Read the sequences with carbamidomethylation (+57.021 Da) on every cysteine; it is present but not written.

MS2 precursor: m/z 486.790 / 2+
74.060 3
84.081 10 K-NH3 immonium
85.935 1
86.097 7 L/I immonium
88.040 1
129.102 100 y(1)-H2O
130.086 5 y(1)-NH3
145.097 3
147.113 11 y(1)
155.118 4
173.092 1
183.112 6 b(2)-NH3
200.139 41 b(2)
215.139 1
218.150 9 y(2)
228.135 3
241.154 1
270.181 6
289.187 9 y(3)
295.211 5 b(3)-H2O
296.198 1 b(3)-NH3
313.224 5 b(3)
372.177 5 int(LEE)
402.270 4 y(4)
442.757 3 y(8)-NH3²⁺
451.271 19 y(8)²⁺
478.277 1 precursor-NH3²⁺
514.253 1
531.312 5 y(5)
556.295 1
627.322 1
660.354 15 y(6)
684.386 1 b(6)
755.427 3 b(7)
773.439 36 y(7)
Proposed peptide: AKLEEIAAK (confidence 0.99)
Molecular formula: C43H77N11O14
Calculated mass: 971.5651 Da
Intensity explained: 92%
Cleavages seen: 8 of 8
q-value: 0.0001
Source protein: arginine kinase (PSYICH_LOCUS4145, A0A9P0CNS8)

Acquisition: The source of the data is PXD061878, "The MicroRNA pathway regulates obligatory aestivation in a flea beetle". Sample origin: Psylliodes chrysocephalus. Sample details: material: whole body, adult females (pool of 4). The protease here was trypsin. Data were collected with HCD fragmentation on Q Exactive.